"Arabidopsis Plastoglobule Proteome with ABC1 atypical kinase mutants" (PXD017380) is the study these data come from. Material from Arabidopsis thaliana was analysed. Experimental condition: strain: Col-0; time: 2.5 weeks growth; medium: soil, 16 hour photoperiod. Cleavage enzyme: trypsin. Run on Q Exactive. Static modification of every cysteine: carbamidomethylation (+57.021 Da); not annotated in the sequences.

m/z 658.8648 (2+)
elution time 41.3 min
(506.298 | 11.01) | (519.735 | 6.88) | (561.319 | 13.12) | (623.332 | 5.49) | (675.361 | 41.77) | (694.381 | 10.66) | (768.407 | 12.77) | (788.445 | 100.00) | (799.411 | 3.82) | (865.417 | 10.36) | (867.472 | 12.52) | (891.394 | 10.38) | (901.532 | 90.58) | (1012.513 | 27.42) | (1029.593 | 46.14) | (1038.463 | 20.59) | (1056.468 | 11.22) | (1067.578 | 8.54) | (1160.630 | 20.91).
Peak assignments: 561.319 y4, 675.361 y5, 788.445 y6, 901.532 y7, 1029.593 y8, 1160.630 y9
Interpretation: GVMQILNCVIR(me) [85%]; alternatively none of these [15%]
Modifications: methylation on R11; Calculated monoisotopic mass: 1315.7104 Da; Error: +3.5 ppm; Cleavages seen: 6 of 10; Observed mass: 1315.715 Da; Residues the ladder does not order: G1-V2, C8-R11